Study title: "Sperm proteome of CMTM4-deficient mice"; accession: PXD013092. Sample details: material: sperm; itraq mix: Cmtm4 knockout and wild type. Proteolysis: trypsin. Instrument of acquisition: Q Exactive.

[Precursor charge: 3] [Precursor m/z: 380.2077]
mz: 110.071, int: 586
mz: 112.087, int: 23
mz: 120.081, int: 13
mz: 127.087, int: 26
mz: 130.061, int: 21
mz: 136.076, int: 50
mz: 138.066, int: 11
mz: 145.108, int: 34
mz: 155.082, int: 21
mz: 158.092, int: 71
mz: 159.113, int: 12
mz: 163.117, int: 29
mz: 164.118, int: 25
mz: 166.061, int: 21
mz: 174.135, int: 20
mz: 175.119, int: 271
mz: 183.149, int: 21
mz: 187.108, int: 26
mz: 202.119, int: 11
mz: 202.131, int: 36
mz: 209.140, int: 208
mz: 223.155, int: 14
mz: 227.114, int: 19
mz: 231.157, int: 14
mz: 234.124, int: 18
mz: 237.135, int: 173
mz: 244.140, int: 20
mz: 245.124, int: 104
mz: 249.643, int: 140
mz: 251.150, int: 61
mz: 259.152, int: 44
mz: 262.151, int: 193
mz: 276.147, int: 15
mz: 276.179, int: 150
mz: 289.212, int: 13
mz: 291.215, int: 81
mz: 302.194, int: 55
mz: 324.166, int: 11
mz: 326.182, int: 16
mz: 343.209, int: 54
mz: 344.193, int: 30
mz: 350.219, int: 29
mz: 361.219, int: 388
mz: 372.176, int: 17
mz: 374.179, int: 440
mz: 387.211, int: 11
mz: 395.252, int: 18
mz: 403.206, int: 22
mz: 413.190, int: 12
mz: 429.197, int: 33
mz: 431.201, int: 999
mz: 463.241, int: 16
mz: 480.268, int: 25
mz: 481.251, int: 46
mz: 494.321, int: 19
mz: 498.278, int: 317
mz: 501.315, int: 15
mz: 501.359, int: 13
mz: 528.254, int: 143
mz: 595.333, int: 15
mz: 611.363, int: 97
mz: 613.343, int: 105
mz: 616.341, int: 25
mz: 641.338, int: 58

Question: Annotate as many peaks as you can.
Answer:
y1 175.119
y2 262.151
y3 361.219
y4 498.278
y4++ 249.643
y5 611.363
b1 202.131
b2 259.152
b3 374.179
b4 431.201
b5 528.254
b6 641.338
y1-NH3 158.092
y2-H2O 244.140
y2-NH3 245.124
y3-H2O 343.209
y3-NH3 344.193
y4-H2O 480.268
y4-NH3 481.251
b4-H2O 413.190
a1 174.135
a2 231.157
a4 403.206
a6 613.343
internal-GP-CO 127.087
internal-GP 155.082
internal-VS-CO 159.113
internal-VS 187.108
internal-HV-CO 209.140
internal-LH-CO 223.155
internal-HV 237.135
internal-LH 251.150
internal-HVS 324.166
internal-LHV 350.219
Imm-H 110.071
Imm-R-NH3 112.087
tag ion 145.108

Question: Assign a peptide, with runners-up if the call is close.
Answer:
1. (itraq4)-GGDGPLHVSR (secure)

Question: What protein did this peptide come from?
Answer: Choline dehydrogenase, mitochondrial (Chdh, Q8BJ64), residues 184 to 193.

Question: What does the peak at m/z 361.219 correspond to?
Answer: Identity of m/z 361.219: y3 - the last 3 residues (VSR), charge 1+.

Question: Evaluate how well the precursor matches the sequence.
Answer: Expected m/z 380.2077; deviation 0.0 ppm.

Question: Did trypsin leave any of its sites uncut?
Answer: None were missed.